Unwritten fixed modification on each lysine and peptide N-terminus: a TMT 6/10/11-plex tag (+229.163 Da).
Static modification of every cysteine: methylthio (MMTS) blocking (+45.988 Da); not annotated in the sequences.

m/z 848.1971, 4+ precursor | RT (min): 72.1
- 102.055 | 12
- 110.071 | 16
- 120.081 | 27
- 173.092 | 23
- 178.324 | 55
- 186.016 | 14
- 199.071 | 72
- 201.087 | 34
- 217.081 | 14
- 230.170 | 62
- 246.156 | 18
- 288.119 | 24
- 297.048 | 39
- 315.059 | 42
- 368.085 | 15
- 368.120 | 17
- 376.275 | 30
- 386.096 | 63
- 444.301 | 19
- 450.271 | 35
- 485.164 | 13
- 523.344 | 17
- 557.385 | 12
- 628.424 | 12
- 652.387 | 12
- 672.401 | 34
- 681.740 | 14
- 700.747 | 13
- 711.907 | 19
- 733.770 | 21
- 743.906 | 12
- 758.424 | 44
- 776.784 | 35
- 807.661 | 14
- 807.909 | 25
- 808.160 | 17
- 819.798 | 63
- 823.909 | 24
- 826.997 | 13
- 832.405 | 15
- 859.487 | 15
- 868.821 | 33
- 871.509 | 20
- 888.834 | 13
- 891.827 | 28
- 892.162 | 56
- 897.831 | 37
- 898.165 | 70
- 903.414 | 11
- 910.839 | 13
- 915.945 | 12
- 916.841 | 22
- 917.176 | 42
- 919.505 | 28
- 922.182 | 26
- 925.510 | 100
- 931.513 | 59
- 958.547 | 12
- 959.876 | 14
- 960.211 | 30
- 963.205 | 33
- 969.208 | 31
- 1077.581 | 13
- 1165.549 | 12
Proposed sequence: TLLAAGDKDGDGKIGVEEFSTLVAES[Phospho], 0.70 or TLLAAGDKDGDGKIGVEEFS[Phospho]TLVAES, 0.20 or TLLAAGDKDGDGKIGVEEFST[Phospho]LVAES, 0.10
These differ only in where the modification sits.
Organism: Mus musculus | Precursor neutral mass: 3388.759 Da
Fragment matches for the first candidate: 186.016 = y1; 315.059 = y2; 386.096 = y3; 485.164 = y4; 444.301 = b2; 557.385 = b3; 628.424 = b4; 871.509 = b7; 672.401 = b9^2; 758.424 = b11^2; 681.740 = b14^3; 700.747 = b15^3; 733.770 = b16^3; 776.784 = b17^3; 819.798 = b18^3; 868.821 = b19^3; 897.831 = b20^3; 931.513 = b21^3; 969.208 = b22^3; 217.081 = y2-98; 297.048 = y2-18; 288.119 = y3-98; 368.085 = y3-18; 102.055 = imm E; 120.081 = imm F; 230.170 = cleaved tag; 898.165 = b20^3+i

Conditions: Taxon: Mus musculus. Recorded for this sample: strain: C57BL/6J; material: quadriceps muscle; extract: TiO2 phosphopeptide enrichment (acetyl-lysine flow-through); sex: female; mixed groups: young, aged, aged + Corylin, pooled reference. Digestion: trypsin. The instrument in this experiment was Orbitrap Fusion Lumos.